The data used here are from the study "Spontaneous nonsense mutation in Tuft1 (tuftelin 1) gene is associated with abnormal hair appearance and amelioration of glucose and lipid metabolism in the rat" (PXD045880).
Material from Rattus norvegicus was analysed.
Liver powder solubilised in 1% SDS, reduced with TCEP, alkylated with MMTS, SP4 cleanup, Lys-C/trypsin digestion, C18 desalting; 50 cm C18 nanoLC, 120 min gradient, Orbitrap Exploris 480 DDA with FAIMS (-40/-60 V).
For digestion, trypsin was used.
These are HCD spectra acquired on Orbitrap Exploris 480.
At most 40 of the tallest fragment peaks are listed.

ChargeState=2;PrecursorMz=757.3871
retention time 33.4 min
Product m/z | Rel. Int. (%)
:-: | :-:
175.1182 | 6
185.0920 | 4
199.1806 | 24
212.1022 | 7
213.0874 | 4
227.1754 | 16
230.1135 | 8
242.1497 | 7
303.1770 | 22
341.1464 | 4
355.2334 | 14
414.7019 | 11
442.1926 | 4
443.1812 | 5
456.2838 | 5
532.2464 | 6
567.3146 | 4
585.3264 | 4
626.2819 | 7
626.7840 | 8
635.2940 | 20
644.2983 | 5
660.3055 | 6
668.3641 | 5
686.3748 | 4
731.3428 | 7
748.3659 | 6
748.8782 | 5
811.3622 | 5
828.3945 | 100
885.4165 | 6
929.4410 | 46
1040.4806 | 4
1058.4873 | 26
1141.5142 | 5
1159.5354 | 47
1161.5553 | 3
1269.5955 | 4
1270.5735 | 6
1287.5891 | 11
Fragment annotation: 175.1182: y1 | 199.1806: a2 | 212.1022: int(QT-H2O) | 227.1754: b2 | 230.1135: int(QT) | 242.1497: int(LQ) | 303.1770: y2 | 355.2334: b3 | 414.7019: y7++ | 456.2838: b4 | 532.2464: y4 | 567.3146: b5-H2O | 585.3264: b5 | 635.2940: y11-H2O++ | 644.2983: y11++ | 660.3055: y5 | 668.3641: b6-H2O | 686.3748: b6 | 731.3428: y6 | 748.8782: parent-NH3++ | 811.3622: y7-NH3 | 828.3945: y7 | 929.4410: y8 | 1040.4806: y9-H2O | 1058.4873: y9 | 1141.5142: y10-H2O | 1159.5354: y10 | 1270.5735: y11-NH3 | 1287.5891: y11
Ranked matches:
- LLQTETPAQNDQR (0.99)
Calculated mass: 1512.7532 Da | Mass error: +4.2 ppm | Explained intensity: 89% | Cleavages seen: 10 of 12 | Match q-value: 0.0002 | Protein's organism: Rattus norvegicus | Observed mass: 1512.760 Da | Residues whose order the peaks leave open: N10-D11